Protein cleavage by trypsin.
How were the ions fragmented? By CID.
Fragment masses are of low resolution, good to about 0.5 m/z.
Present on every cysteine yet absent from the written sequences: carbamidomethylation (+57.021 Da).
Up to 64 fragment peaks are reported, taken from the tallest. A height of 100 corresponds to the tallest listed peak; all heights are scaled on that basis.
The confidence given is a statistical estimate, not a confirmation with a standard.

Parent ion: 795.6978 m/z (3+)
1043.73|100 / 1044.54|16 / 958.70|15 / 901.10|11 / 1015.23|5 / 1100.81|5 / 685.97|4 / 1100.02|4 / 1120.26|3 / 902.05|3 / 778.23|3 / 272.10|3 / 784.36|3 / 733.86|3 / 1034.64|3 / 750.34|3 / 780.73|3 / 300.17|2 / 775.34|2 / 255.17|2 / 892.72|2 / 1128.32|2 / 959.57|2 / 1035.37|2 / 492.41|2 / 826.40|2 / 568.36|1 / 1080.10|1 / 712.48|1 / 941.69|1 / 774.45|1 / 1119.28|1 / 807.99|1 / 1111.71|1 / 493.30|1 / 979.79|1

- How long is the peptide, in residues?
  It contains 20 residues.

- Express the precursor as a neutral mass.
  Mass (neutral) 2384.072 Da, computed as (m/z − 1.00728) × 3.

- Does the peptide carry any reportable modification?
  No, none to report.

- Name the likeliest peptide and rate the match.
  WLGLDWDESVDKDNGYGPYR, probability 0.99

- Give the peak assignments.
  y12 2+ = 685.97; y13 2+ = 750.34; y15 2+ = 901.10; y16 2+ = 958.70; y18 2+ = 1043.73; y19 2+ = 1100.02; y19 3+ = 733.86; b2 = 300.17; b13 2+ = 780.73; y18-H2O 2+ = 1034.64; a2 = 272.10

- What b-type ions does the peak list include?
  b2 and b13.

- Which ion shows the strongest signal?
  At m/z 1043.73 the ion is y18 2+, which denotes the last 18 residues (GLDWDESVDKDNGYGPYR), charge 2+.